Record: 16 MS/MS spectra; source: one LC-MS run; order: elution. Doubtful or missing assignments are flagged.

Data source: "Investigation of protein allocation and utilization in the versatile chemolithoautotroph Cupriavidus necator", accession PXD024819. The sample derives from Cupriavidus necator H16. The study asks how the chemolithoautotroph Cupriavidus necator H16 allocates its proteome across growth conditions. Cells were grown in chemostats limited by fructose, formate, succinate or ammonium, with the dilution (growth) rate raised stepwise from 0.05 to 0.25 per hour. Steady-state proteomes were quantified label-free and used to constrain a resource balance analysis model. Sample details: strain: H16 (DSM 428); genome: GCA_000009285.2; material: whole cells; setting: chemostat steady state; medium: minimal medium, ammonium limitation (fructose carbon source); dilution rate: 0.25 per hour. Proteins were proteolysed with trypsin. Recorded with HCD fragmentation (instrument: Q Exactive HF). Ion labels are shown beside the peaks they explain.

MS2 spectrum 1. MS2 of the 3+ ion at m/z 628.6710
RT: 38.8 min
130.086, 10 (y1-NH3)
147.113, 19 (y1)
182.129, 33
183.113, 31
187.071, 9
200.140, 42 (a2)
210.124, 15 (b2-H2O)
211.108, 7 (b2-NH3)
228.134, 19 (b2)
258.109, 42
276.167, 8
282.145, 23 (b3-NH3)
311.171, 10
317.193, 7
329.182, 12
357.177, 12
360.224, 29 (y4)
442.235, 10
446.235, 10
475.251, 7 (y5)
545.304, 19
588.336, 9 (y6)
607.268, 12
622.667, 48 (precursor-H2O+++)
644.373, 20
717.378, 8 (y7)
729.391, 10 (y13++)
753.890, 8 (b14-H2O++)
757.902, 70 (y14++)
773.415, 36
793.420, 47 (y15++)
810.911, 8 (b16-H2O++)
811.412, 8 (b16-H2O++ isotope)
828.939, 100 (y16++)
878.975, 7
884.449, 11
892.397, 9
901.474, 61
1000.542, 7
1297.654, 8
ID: QVAAGGRPVW[Dioxidation]LEIDGGVK
Probability: 80%

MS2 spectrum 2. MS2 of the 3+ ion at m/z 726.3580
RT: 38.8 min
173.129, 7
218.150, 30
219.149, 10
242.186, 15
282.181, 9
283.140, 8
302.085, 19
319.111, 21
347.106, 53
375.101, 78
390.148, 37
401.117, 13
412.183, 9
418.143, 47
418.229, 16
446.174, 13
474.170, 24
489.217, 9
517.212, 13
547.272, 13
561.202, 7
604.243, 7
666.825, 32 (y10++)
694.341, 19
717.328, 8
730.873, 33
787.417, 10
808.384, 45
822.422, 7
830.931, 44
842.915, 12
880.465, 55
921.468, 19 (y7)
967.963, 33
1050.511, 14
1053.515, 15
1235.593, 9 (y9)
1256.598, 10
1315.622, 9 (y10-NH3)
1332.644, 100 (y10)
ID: QHGRHDLPWQNTRDPYR via the M+1 peak
Probability: 45%

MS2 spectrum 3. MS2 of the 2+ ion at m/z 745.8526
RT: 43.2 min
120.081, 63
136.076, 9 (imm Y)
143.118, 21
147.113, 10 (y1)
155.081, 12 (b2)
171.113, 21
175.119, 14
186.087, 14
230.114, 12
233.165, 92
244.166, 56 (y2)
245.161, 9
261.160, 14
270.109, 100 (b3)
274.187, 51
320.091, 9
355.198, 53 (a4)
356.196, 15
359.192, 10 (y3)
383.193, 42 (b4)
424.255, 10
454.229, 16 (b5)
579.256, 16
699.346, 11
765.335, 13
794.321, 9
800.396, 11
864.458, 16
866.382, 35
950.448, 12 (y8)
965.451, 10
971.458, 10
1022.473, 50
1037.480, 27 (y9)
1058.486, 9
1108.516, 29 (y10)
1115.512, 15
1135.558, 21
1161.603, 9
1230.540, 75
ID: [Delta:H(2)C(2)]-AGDIASYEDLADPK
Probability: 85%

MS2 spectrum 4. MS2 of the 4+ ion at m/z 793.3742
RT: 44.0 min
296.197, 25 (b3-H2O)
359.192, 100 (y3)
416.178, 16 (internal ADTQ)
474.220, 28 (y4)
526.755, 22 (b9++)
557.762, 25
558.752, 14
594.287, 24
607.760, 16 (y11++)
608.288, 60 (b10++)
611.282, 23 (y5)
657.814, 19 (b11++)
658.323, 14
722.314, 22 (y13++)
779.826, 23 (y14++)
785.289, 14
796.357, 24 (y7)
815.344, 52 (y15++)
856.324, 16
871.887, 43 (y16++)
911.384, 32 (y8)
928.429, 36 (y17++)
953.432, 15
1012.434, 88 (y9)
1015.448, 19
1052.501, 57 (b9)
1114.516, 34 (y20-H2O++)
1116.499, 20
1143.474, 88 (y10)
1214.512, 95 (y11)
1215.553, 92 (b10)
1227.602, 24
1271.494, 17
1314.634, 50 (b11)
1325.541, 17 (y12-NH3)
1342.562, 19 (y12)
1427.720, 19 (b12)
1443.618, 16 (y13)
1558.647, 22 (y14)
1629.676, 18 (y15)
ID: VTLQDTHEQYVLLADTQAMTDNAHDPDK via the M+1 peak
Probability: 99%

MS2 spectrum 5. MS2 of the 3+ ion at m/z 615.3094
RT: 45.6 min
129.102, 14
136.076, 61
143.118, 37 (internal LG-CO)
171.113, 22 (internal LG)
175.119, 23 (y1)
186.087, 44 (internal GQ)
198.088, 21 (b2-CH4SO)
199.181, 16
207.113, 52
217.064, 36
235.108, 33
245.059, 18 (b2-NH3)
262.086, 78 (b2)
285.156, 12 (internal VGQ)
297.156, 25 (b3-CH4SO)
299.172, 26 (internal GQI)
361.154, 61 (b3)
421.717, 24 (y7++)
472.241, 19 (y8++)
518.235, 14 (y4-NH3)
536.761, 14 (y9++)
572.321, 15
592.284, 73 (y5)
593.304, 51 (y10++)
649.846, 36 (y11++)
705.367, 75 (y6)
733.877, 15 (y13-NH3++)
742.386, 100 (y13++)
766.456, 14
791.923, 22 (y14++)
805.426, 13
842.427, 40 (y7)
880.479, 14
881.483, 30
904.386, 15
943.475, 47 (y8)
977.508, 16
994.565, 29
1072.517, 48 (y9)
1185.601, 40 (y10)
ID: M[Oxidation]NVGQILETHLGW[Dioxidation]AAR
Probability: 85%

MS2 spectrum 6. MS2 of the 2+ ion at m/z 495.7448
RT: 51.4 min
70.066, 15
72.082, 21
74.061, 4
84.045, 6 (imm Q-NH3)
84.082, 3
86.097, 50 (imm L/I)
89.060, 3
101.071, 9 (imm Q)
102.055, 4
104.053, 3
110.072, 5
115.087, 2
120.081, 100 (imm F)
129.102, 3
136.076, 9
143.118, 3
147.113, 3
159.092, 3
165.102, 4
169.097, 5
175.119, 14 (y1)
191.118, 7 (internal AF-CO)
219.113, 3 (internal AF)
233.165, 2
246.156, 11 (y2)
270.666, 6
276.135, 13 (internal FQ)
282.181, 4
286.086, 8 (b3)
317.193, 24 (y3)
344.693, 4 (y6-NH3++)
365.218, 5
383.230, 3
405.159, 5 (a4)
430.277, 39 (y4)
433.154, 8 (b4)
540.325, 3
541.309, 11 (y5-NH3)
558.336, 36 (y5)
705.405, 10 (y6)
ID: C[Pyro-carbamidomethyl]AAFQLAAR
Probability: 70%

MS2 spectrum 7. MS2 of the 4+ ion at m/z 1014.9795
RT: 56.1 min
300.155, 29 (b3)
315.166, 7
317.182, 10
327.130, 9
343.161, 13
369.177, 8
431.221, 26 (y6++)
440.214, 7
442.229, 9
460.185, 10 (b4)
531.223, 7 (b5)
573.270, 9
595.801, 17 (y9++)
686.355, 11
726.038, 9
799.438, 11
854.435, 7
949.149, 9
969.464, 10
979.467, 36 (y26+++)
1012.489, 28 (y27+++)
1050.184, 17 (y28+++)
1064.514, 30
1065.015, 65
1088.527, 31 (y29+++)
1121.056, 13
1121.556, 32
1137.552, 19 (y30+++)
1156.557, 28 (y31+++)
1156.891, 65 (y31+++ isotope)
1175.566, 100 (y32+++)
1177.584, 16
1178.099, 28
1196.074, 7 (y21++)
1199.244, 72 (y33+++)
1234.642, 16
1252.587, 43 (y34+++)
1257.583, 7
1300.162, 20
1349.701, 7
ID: DALC[Carbamidomethyl]AGGFDIVGTC[Carbamidomethyl]ARPSESTSGEVVLDITDLEQC[Carbamidomethyl]RR via the M+2 peak
Probability: 90%

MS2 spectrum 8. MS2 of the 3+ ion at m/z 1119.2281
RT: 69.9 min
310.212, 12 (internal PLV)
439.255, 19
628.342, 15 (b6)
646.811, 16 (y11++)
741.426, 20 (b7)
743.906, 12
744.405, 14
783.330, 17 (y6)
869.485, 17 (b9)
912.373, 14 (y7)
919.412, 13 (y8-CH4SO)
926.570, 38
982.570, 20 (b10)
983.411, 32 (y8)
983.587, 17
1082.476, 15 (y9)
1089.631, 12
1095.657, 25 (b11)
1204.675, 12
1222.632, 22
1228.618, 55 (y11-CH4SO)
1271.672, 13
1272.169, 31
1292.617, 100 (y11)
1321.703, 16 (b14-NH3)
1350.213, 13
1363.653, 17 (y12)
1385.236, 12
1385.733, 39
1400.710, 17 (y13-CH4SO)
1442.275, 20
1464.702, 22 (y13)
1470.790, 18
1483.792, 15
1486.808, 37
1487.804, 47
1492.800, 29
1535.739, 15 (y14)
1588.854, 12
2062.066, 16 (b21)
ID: TGRDVVIGALLGADEFGFATAPLVAEGC[Carbamidomethyl]IM[Oxidation]MR via the M+2 peak
Probability: 45%
Competing matches: TGRDVVIGALLGADEFGFATAPLVAEGC[Carbamidomethyl]IMM[Oxidation]R via the M+2 peak (prob. 45%)

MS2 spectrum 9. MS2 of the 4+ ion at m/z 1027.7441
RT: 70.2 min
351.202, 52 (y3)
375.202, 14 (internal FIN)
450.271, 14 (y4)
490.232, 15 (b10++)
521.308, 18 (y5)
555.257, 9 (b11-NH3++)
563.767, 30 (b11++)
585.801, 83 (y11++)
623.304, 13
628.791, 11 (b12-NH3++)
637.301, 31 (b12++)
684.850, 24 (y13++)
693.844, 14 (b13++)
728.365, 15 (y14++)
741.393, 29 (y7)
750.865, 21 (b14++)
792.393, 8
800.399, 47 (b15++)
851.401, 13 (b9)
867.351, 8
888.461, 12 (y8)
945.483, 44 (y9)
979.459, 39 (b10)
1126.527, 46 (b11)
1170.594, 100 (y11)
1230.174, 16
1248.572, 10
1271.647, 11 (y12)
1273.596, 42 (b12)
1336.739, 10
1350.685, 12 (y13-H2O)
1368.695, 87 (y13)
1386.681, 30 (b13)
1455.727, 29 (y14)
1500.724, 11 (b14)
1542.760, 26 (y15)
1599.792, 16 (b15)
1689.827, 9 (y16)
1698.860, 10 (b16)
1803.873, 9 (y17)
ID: TNAPHSATAQFFINVVDN[Deamidated]DFLNFSSPTPQGFGYAVFGK via the M+1 peak
Probability: 70%
Competing matches: TNAPHSATAQFFINVVDNDFLN[Deamidated]FSSPTPQGFGYAVFGK via the M+1 peak (prob. 15%)

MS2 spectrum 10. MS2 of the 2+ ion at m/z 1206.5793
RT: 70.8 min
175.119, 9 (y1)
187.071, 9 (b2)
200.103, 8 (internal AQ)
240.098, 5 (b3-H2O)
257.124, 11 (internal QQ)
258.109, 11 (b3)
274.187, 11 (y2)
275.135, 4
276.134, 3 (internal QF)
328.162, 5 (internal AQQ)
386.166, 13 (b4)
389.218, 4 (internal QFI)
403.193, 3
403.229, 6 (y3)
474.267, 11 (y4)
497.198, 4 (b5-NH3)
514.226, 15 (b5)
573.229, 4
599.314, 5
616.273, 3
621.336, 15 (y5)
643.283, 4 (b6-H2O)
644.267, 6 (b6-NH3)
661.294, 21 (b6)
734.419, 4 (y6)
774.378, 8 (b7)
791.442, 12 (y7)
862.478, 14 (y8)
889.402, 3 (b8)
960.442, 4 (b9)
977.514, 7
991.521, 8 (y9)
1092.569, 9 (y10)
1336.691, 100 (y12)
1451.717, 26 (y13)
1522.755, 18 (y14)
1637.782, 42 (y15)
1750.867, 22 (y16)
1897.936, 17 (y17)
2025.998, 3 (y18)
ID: DAAQQFIDADPFTEAGLFAEVR via the M+1 peak
Probability: 99%

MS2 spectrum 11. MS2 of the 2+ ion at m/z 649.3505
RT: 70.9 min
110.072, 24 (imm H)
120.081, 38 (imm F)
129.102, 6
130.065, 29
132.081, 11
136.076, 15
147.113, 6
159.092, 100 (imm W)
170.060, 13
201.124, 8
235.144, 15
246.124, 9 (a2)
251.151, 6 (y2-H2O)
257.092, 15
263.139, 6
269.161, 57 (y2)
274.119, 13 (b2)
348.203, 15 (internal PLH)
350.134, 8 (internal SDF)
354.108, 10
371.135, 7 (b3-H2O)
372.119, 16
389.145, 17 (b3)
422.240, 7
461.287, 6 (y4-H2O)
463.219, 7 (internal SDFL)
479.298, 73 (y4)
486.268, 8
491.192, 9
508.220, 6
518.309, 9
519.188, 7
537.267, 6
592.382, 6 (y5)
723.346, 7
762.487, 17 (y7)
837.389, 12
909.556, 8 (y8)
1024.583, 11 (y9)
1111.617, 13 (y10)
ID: WSDFLGLPLHL
Probability: 99%

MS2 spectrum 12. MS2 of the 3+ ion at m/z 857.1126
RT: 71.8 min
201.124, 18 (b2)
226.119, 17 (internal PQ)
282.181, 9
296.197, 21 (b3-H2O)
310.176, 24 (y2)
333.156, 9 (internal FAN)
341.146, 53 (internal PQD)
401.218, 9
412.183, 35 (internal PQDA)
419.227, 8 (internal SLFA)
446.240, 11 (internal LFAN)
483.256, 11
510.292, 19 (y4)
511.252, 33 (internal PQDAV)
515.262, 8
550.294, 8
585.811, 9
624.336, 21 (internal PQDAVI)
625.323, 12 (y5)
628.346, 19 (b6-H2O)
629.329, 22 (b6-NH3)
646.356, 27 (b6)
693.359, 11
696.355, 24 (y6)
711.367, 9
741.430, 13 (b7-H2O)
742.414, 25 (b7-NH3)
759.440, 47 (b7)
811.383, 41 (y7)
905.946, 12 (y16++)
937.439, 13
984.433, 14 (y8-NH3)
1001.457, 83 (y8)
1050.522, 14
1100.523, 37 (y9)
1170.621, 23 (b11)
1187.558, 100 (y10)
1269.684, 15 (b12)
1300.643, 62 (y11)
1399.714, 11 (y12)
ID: ISLFANIPQDAVISVW[Trp->Kynurenin]DADSIYK
Probability: 90%

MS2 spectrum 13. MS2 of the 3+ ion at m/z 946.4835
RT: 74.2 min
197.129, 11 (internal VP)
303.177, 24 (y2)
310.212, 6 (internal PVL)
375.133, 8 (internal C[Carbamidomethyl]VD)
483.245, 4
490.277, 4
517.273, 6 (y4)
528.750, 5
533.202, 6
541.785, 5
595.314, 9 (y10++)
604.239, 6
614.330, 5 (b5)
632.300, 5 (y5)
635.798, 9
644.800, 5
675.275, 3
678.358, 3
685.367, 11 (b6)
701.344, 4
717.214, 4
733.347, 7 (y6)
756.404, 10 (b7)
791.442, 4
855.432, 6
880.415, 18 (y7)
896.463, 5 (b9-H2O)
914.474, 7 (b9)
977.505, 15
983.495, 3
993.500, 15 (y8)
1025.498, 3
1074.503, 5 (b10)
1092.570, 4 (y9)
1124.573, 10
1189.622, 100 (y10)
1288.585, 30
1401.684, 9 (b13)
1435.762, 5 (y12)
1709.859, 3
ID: LPQQFAAGTC[Carbamidomethyl]VDLFVPVLFTDVDQR via the M+1 peak
Probability: 99%

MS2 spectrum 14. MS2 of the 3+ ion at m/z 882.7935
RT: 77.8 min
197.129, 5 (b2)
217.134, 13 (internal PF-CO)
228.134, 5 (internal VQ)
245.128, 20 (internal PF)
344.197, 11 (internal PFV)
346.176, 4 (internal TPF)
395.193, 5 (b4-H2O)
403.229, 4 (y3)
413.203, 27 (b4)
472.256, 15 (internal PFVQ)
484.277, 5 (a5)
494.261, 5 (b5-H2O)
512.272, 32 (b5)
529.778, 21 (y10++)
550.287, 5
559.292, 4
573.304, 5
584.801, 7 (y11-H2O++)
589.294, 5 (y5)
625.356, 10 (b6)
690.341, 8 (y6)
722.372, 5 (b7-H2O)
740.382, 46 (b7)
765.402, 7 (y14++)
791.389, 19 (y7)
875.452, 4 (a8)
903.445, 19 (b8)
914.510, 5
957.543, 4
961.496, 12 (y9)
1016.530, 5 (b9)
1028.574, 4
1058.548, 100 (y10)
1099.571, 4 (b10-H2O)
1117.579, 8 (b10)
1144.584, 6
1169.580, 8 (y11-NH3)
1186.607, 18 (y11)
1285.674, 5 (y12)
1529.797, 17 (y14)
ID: [Delta:H(2)C(2)]-LGSEVLDYITPFVQPGITTGEIDR
Probability: 85%

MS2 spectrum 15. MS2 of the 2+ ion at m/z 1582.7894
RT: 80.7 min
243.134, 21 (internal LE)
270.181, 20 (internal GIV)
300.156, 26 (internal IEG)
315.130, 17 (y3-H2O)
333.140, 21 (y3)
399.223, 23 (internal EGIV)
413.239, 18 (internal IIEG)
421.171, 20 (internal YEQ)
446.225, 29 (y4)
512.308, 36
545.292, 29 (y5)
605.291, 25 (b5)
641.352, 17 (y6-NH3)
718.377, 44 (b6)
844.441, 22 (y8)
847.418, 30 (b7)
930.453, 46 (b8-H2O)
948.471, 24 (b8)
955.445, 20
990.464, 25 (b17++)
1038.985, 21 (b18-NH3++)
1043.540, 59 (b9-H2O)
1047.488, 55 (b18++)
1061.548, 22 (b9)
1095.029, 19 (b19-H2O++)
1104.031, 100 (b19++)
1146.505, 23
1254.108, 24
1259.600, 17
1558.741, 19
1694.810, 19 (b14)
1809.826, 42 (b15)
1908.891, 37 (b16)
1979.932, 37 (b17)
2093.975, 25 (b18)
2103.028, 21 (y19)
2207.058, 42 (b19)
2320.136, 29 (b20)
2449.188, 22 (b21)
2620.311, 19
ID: AIYEQLETITDKC[Carbamidomethyl]EDVANIIEGIVLENA via the M+1 peak
Probability: 99%

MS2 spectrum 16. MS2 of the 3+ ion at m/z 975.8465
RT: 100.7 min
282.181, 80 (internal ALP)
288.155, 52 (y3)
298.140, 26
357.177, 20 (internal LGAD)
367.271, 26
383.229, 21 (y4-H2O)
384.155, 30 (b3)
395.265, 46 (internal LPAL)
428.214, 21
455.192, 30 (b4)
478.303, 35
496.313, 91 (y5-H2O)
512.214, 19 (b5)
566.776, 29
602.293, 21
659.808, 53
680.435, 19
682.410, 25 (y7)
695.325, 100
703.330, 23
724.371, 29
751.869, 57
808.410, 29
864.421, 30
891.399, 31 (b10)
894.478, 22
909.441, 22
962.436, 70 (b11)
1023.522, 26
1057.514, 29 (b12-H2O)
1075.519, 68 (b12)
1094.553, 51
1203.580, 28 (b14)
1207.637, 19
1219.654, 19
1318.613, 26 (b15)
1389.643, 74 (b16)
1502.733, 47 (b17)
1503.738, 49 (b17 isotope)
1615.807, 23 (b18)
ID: YGYAGPGGPAALGADALLDSLEALPALLTPA
Probability: 90%